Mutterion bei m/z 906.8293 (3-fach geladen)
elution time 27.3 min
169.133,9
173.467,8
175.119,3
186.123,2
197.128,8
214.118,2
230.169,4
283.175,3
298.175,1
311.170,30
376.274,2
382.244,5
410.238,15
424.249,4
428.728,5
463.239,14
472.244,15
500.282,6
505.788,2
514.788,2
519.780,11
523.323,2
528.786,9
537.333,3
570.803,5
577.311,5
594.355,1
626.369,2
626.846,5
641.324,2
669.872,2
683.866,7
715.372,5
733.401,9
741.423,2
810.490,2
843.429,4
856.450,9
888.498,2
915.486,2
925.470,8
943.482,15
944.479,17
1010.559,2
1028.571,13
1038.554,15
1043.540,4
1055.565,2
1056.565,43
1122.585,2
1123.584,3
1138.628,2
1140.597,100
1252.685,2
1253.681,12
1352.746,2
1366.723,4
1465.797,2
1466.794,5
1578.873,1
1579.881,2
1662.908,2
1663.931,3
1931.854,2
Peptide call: (tmt)-H(cam)LGFDSIPVNVIPVTQSQPVER
Confidence: fairly confident, 90%
Modifications: a TMT 6/10/11-plex tag on the N-terminus and carbamidomethylation on H1
Monoisotopic mass: 2717.4704 Da
Precursor error: -1.6 ppm
Explained intensity: 91%
Taxon: Chaetomium thermophilum
Fragment matches:
1140.597: y10
1056.565: b7
311.170: int PVN
944.479: y8
1038.554: b7-18
410.238: int PVNV
943.482: b6
472.244: b6^2+
463.239: b6-18^2+
1028.571: a7
1253.681: y11
519.780: b7-18^2+
733.401: b11^2+
528.786: b7^2+
856.450: b5
169.133: int PV-28
197.128: int PV
925.470: b6-18
683.866: b10^2+
500.282: y4
428.728: b5^2+
626.846: b9^2+
715.372: y6
577.311: b8^2+
570.803: y10^2+
1466.794: y13
843.429: y7
424.249: b1
1366.723: b10
1043.540: y9
230.169: cleaved tag
537.333: b2
175.119: y1
1465.797: b11
186.123: int VN-28
214.118: int VN
888.498: y16^2+
741.423: b4
1662.908: y15
1252.685: b9
641.324: int PVTQSQ
1352.746: y12
915.486: a6
1122.585: y10-18
523.323: int PVNVI
1579.881: b12 isotope
594.355: b3
298.175: int SIP
1578.873: b12

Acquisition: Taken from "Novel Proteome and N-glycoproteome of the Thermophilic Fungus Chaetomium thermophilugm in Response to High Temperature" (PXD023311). The specimen is from Thermochaetoides thermophila. Conditions of this sample: strain: CGMCC 3.17990; material: mycelium; medium: CCM medium; time: 3 days growth; temperature: 30, 50 and 55 °C mixed in one TMT set; fraction: 13. Proteolytic enzyme: trypsin. The spectra come from Q Exactive Plus, and fragmentation was by HCD.